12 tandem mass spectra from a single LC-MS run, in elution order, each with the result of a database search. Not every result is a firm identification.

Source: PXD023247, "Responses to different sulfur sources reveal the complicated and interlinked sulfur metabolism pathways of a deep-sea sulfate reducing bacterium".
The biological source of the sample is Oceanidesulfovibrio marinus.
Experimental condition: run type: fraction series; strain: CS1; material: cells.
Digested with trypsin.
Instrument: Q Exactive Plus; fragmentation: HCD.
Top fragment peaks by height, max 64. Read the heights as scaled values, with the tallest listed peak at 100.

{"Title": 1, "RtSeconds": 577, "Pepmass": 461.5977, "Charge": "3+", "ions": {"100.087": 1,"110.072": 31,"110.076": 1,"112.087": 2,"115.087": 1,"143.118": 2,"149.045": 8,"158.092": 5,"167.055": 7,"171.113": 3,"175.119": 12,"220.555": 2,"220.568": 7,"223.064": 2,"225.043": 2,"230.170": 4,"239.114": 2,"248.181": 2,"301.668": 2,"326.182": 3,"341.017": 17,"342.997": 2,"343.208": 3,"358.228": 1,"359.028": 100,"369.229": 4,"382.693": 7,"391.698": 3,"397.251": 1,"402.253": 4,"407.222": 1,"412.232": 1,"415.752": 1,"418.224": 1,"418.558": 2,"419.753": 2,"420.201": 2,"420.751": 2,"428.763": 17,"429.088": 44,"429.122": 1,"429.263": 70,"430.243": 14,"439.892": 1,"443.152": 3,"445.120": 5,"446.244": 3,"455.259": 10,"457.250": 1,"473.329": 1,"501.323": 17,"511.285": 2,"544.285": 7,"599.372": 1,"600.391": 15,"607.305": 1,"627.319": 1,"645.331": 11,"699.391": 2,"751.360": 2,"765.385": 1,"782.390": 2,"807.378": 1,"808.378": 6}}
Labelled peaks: 175.119 y(1) +R | 343.208 y(3) +PA | 457.250 y(4) +N | 544.285 y(5) +S | 645.331 y(6) +T | 782.390 y(7) +H | 391.698 y(7) 2+ | 402.253 b(2) +(tmt)-TA | 501.323 b(3) +V | 600.391 b(4) +V | 369.229 b(5) 2+ +H | 419.753 b(6) 2+ +T | 158.092 y(1)-NH3 | 326.182 y(3)-NH3 | 627.319 y(6)-H2O | 382.693 y(7)-H2O 2+ | 511.285 b(8)-H2O 2+ | 473.329 a(3) | 455.259 p-H2O 3+ | 110.072 imm(H) | 112.087 imm(R-NH3) | 230.170 tag ion
Proposed sequence: (tmt)-TAVVHTSNPAR via the M+1 peak
Confidence in the match: confident, 99%

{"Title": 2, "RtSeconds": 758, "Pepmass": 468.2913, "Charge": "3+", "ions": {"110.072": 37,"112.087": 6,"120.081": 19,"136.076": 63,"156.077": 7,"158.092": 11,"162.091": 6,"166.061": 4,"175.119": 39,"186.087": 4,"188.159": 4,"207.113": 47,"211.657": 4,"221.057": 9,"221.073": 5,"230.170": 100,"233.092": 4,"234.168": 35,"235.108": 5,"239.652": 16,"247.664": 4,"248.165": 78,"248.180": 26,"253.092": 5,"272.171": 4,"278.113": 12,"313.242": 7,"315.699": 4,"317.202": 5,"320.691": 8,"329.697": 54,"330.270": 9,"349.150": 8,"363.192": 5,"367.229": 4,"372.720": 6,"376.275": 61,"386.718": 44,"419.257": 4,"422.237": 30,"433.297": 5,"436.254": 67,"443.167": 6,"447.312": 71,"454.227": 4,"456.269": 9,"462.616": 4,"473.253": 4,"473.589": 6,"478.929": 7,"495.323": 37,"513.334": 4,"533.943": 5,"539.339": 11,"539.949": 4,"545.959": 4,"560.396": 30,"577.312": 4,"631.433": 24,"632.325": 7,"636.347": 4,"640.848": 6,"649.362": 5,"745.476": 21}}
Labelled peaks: 376.275 y(1) +K(tmt) | 447.312 y(2) +A | 560.396 y(3) +L | 631.433 y(4) +A | 745.476 y(5) +N | 495.323 b(2) +(tmt)-KH | 248.165 b(2) 2+ | 329.697 b(3) 2+ +Y | 386.718 b(4) 2+ +N | 422.237 b(5) 2+ +A | 239.652 b(2)-NH3 2+ | 320.691 b(3)-H2O 2+ | 330.270 a(1) | 462.616 p-NH3 3+ | 158.092 int. NA-CO | 186.087 int. NA | 278.113 int. YN | 349.150 int. YNA | 110.072 imm(H) | 136.076 imm(Y) | 230.170 tag ion
Proposed sequence: (tmt)-KHYNALAK(tmt)
Confidence in the match: likely, 65%
Not ruled out: K(tmt)HYNALAK(tmt) (unlikely, 25%)
These differ only in where the modification sits.

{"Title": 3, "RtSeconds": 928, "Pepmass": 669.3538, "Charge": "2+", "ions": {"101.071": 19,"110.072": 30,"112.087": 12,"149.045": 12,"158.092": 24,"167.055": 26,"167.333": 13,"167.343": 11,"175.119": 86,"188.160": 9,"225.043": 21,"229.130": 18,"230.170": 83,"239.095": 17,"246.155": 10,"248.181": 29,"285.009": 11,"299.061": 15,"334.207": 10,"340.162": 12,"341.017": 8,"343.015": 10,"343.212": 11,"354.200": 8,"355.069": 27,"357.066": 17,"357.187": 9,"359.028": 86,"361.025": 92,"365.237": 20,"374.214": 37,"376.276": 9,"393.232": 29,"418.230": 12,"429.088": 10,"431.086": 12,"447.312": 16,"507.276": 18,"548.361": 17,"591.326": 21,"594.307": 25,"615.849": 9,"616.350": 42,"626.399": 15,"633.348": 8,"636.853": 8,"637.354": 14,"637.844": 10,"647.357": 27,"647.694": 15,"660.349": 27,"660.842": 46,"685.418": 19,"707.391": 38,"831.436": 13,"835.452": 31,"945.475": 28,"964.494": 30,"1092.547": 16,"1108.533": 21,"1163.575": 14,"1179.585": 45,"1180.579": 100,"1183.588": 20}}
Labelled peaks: 175.119 y(1) +R | 246.155 y(2) +A | 374.214 y(3) +Q | 831.436 y(7) | 945.475 y(8) +N | 393.232 b(1) +(tmt)-Y | 507.276 b(2) +N | 594.307 b(3) +S | 707.391 b(4) +L | 835.452 b(5) +Q | 964.494 b(6) +Q(deam) | 1092.547 b(7) +Q | 158.092 y(1)-NH3 | 229.130 y(2)-NH3 | 357.187 y(3)-NH3 | 365.237 a(1) | 660.349 p-H2O 2+ | 660.842 p-NH3 2+ | 101.071 imm(Q) | 112.087 imm(R-NH3) | 230.170 tag ion
Proposed sequence: (tmt)-YNSLQQ(deam)QAR
Confidence in the match: confident, 99%

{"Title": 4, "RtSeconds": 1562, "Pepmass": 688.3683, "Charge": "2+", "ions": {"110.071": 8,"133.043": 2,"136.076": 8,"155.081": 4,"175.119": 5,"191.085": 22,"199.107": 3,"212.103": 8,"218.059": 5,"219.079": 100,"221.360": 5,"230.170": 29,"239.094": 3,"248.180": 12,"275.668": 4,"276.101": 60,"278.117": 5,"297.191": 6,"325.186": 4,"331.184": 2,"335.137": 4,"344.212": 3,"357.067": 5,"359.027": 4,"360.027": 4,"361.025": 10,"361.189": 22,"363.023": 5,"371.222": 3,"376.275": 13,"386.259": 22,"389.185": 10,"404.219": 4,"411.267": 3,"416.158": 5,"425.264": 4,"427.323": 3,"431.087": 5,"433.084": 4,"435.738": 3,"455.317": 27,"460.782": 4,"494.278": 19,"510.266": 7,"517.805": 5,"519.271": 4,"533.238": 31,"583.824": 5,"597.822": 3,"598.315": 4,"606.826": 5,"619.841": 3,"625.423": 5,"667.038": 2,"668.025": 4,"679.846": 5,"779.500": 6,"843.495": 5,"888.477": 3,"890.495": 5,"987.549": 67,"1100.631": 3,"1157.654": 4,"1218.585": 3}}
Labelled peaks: 278.117 y(2) +C(cam)V | 335.137 y(3) +G | 533.238 y(5) +PT | 890.495 y(6) +K(tmt) | 987.549 y(7) +P | 494.278 y(7) 2+ | 1100.631 y(8) +L | 1157.654 y(9) +G | 219.079 b(2) +M(ox)A | 276.101 b(3) +G | 389.185 b(4) +L | 843.495 b(6) +PK(tmt) | 155.081 b(2)-CH4SO | 212.103 b(3)-CH4SO | 325.186 b(4)-CH4SO | 779.500 b(6)-CH4SO | 191.085 a(2) | 361.189 a(4) | 199.107 int. PT | 218.059 int. GC(cam) | 416.158 int. PTGC(cam) | 427.323 int. PK(tmt)-CO | 455.317 int. PK(tmt) | 625.423 int. GLPK(tmt) | 133.043 imm(C(cam)) | 230.170 tag ion
Proposed sequence: M(ox)AGLPK(tmt)PTGC(cam)V
Confidence in the match: confident, 99%

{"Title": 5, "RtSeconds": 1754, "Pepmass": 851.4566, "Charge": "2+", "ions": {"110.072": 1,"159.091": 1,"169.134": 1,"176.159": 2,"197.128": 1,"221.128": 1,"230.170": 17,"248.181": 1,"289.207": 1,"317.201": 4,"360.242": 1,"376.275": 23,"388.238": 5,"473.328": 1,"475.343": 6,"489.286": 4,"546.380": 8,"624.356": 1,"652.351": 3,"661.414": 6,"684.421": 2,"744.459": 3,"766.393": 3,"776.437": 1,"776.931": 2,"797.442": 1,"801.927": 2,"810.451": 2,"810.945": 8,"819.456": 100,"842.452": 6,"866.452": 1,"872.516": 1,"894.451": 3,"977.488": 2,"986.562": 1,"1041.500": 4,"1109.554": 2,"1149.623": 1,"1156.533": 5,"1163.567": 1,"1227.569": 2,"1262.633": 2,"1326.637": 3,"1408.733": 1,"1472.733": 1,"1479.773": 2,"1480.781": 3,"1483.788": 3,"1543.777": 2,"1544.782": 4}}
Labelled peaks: 376.275 y(1) +K(tmt) | 475.343 y(2) +V | 317.201 b(1) +(tmt)-S | 388.238 b(2) +A | 489.286 b(3) +T | 652.351 b(4) +Y | 766.393 b(5) +N | 894.451 b(6) +Q | 1227.569 b(8) +M(ox)W | 1326.637 b(9) +V | 744.459 y(4)-CH4SO | 872.516 y(5)-CH4SO | 986.562 y(6)-CH4SO | 1149.623 y(7)-CH4SO | 977.488 b(7)-CH4SO | 1163.567 b(8)-CH4SO | 1262.633 b(9)-CH4SO | 289.207 a(1) | 360.242 a(2) | 624.356 a(4) | 866.452 a(6) | 819.456 p-CH4SO 2+ | 842.452 p-H2O 2+ | 159.091 imm(W) | 230.170 tag ion
Proposed sequence: (tmt)-SATYNQM(ox)WVK(tmt)
Confidence in the match: confident, 99%

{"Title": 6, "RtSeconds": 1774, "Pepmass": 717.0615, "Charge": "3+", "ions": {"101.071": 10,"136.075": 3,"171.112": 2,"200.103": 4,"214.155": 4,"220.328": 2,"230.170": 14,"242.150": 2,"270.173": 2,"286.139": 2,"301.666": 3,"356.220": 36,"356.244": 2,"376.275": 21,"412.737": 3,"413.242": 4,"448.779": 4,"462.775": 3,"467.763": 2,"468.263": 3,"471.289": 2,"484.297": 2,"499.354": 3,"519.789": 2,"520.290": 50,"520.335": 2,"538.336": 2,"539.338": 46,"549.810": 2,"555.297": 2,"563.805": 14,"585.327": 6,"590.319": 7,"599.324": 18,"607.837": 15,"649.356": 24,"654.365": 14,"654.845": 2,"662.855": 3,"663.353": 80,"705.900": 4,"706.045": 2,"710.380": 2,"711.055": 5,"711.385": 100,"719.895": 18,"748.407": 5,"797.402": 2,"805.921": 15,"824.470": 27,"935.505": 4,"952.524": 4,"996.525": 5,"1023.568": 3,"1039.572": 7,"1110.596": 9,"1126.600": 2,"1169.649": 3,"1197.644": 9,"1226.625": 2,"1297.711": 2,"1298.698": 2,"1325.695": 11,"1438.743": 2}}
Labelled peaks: 376.275 y(1) +K(tmt) | 539.338 y(2) +Y | 270.173 y(2) 2+ | 654.365 y(3) +D | 711.385 y(4) +G | 824.470 y(5) +I | 412.737 y(5) 2+ | 952.524 y(6) +Q | 1023.568 y(7) +A | 1110.596 y(8) +S | 662.855 y(10) 2+ +VD | 1438.743 y(11) +N | 499.354 b(2) +(tmt)-LR | 356.220 b(4) 2+ +PD | 413.242 b(5) 2+ +N | 462.775 b(6) 2+ +V | 1039.572 b(7) +D | 520.290 b(7) 2+ | 1126.600 b(8) +S | 563.805 b(8) 2+ | 1197.644 b(9) +A | 599.324 b(9) 2+ | 1325.695 b(10) +Q | 663.353 b(10) 2+ | 719.895 b(11) 2+ +I | 748.407 b(12) 2+ +G | 805.921 b(13) 2+ +D | 935.505 y(6)-NH3 | 467.763 y(6)-H2O 2+ | 555.297 b(8)-NH3 2+ | 590.319 b(9)-H2O 2+ | 654.845 b(10)-NH3 2+ | 797.402 b(13)-NH3 2+ | 1169.649 a(9) | 1297.711 a(10) | 711.055 p-H2O 3+ | 171.112 int. IG | 200.103 int. AQ | 214.155 int. QI-CO | 242.150 int. QI | 286.139 int. IGD | 101.071 imm(Q) | 136.075 imm(Y) | 230.170 tag ion
Proposed sequence: (tmt)-LRPDNVDSAQIGDYK(tmt)
Confidence in the match: confident, 99%

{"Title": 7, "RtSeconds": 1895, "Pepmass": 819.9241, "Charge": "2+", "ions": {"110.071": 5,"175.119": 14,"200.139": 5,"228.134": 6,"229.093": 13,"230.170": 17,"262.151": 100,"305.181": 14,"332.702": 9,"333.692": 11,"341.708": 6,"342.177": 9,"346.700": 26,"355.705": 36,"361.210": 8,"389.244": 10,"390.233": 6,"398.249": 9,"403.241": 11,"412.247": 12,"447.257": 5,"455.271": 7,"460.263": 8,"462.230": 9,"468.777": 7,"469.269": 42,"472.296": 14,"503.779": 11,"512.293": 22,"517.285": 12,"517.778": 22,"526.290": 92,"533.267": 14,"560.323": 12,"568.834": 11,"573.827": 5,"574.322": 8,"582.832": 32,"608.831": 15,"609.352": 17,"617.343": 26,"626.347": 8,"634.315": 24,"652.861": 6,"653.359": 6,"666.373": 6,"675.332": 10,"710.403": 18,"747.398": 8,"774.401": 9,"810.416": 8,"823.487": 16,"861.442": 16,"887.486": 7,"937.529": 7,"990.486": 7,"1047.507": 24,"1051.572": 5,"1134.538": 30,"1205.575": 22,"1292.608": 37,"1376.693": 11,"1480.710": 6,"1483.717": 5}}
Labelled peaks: 175.119 y(1) +R | 262.151 y(2) +S | 361.210 b(1) +(tmt)-M | 675.332 b(4) +NAE | 774.401 b(5) +V | 887.486 b(6) +L | 1376.693 b(11) | 447.257 a(2) | 810.416 p-H2O 2+ | 230.170 tag ion
Proposed sequence: (tmt)-MNAEVLSVSTDSR via the M+1 peak
Confidence in the match: confident, 99%

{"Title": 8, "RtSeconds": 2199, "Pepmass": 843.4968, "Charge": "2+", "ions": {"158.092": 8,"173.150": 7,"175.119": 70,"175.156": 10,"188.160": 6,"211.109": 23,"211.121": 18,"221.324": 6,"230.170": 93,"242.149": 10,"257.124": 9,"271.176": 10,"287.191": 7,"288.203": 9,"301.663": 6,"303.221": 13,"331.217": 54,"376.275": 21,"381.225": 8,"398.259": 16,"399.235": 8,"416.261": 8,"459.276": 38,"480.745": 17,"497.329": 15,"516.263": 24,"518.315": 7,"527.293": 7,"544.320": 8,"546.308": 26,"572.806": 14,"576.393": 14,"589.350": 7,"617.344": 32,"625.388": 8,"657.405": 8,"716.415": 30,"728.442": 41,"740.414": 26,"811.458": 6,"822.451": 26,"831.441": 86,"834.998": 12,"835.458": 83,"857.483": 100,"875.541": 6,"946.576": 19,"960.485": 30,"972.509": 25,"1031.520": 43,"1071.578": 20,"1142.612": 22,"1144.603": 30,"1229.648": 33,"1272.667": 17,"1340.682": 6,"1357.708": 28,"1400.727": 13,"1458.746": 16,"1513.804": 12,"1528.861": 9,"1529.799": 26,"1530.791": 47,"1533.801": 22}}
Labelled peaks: 376.275 y(1) +K(tmt) | 576.393 y(3) +SL | 875.541 y(6) +GLE | 946.576 y(7) +A | 398.259 b(2) +(tmt)-PA | 497.329 b(3) +V | 625.388 b(4) +Q | 740.414 b(5) +D | 811.458 b(6) +A | 230.170 tag ion
Proposed sequence: (tmt)-PAVQDAGLESLK(tmt)
Confidence in the match: probable, 90%

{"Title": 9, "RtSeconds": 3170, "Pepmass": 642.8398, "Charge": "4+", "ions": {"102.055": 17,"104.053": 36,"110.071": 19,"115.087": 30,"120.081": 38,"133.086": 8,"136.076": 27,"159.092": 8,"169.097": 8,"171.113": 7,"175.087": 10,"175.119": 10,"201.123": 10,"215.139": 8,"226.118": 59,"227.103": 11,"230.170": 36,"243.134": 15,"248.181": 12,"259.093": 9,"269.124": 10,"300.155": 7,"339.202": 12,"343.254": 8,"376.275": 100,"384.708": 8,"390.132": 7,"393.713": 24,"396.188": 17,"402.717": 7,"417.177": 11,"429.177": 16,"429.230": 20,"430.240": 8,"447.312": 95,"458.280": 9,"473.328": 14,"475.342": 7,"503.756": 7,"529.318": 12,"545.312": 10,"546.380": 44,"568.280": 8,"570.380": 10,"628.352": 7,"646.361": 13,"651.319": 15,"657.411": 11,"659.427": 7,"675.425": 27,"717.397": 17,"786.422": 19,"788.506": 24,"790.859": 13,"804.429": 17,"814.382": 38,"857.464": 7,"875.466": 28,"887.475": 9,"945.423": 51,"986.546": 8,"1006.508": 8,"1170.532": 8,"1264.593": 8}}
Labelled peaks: 376.275 y(1) +K(tmt) | 447.312 y(2) +A | 546.380 y(3) +V | 675.425 y(4) +E | 788.506 y(5) +L | 545.312 b(3) +(tmt)-VSE | 646.361 b(4) +T | 717.397 b(5) +A | 804.429 b(6) +S | 875.466 b(7) +A | 1006.508 b(8) +M | 1264.593 b(10) +EQ(deam) | 657.411 y(4)-H2O | 628.352 b(4)-H2O | 786.422 b(6)-H2O | 300.155 int. EVA | 390.132 int. MEQ(deam) | 102.055 imm(E) | 104.053 imm(M) | 230.170 tag ion
Proposed sequence: (tmt)-VSETASAMEQ(deam)MNATVLEVAK(tmt)
Confidence in the match: possible, 60%
Not ruled out: (tmt)-VSETASAMEQMN(deam)ATVLEVAK(tmt) (unlikely, 30%)

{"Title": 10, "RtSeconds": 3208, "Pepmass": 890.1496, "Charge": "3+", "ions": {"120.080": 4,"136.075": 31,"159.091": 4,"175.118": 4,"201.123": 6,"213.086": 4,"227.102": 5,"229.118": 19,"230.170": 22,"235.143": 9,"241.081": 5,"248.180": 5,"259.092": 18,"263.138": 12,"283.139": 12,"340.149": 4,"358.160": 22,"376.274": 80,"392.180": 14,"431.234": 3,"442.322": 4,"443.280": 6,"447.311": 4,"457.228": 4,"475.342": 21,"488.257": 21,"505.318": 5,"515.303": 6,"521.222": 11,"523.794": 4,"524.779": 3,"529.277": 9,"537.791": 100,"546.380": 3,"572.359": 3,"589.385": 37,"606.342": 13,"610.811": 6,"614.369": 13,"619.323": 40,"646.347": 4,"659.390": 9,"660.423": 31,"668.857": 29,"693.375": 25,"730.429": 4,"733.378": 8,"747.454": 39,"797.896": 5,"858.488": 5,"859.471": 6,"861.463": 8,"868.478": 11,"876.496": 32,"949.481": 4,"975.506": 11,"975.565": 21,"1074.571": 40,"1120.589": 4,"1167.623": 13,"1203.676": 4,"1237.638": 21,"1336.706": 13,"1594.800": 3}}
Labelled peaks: 376.274 y(1) +K(tmt) | 475.342 y(2) +V | 589.385 y(3) +N | 660.423 y(4) +A | 747.454 y(5) +S | 876.496 y(6) +E | 975.565 y(7) +V | 1203.676 y(9) +EV | 443.280 b(2) +(tmt)-NV | 606.342 b(3) +Y | 693.375 b(4) +S | 861.463 b(6) +PA | 975.506 b(7) +N | 1074.571 b(8) +V | 1237.638 b(9) +Y | 1336.706 b(10) +V | 1594.800 b(12) +EE | 572.359 y(3)-NH3 | 730.429 y(5)-NH3 | 858.488 y(6)-H2O | 859.471 y(6)-NH3 | 201.123 int. VE-CO | 229.118 int. VE | 235.143 int. VY-CO | 241.081 int. EE-H2O | 259.092 int. EE | 263.138 int. VY | 283.139 int. PAN | 340.149 int. VEE-H2O | 358.160 int. VEE | 392.180 int. YVE | 457.228 int. VEEV | 521.222 int. YVEE | 136.075 imm(Y) | 230.170 tag ion
Proposed sequence: (tmt)-NVYSPANVYVEEVVESANVK(tmt)
Confidence in the match: confident, 99%

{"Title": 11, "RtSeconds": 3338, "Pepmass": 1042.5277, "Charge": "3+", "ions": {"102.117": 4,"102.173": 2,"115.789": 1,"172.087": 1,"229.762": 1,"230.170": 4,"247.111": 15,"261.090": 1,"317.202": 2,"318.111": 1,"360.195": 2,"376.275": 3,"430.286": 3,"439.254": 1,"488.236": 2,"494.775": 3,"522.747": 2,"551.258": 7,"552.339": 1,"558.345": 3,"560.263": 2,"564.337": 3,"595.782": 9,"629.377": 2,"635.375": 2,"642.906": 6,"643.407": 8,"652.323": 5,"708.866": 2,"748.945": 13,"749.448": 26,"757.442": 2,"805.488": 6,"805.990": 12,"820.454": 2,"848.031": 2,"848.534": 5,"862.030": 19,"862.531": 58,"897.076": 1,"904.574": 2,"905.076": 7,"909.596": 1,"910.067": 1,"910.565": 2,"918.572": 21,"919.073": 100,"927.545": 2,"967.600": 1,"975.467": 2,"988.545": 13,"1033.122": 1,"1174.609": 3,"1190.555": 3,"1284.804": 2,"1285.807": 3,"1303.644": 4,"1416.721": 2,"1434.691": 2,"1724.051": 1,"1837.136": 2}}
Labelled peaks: 376.275 y(1) +K(tmt) | 564.337 y(3) +GM | 635.375 y(4) +A | 820.454 y(6) +AN | 988.545 y(8) +PA | 494.775 y(8) 2+ | 1174.609 y(10) +GE | 652.323 y(11) 2+ +E | 1434.691 y(12) +M | 975.467 b(7) | 1190.555 b(10) +SGA | 1303.644 b(11) +L | 1416.721 b(12) +I | 230.170 tag ion
Proposed sequence: (tmt)-ALDMDEASGALISSVMEGEPAANAGMK(tmt) via the M+2 peak
Confidence in the match: probable, 90%

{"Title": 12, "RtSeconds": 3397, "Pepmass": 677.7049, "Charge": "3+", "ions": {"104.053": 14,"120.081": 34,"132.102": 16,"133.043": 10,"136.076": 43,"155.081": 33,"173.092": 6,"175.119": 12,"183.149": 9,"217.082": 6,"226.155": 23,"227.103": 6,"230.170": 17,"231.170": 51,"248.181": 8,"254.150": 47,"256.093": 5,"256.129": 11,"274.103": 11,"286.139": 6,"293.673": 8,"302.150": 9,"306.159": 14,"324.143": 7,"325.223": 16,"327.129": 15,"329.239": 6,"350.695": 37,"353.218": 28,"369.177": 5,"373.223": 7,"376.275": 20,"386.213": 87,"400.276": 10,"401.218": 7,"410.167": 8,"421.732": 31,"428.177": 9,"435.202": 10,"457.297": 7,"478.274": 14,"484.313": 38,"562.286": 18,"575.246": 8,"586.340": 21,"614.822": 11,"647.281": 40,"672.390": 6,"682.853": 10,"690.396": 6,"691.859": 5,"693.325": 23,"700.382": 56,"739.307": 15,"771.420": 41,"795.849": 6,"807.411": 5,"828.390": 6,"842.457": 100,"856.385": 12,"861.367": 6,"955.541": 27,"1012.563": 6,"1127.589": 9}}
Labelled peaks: 132.102 y(1) +L | 231.170 y(2) +V | 484.313 y(5) +PGV | 329.239 b(1) +(tmt)-V | 400.276 b(2) +A | 457.297 b(3) +G | 586.340 b(4) +E | 700.382 b(5) +N | 771.420 b(6) +A | 842.457 b(7) +A | 955.541 b(8) +I | 1012.563 b(9) +G | 1127.589 b(10) +D | 672.390 a(5) | 254.150 int. PGV | 256.093 int. GDT-H2O | 274.103 int. GDT | 286.139 int. IGD | 302.150 int. FPG | 353.218 int. PGVV | 401.218 int. FPGV | 120.081 imm(F) | 230.170 tag ion
Proposed sequence: (tmt)-VAGENAAIGDTATFPGVVL
Confidence in the match: confident, 99%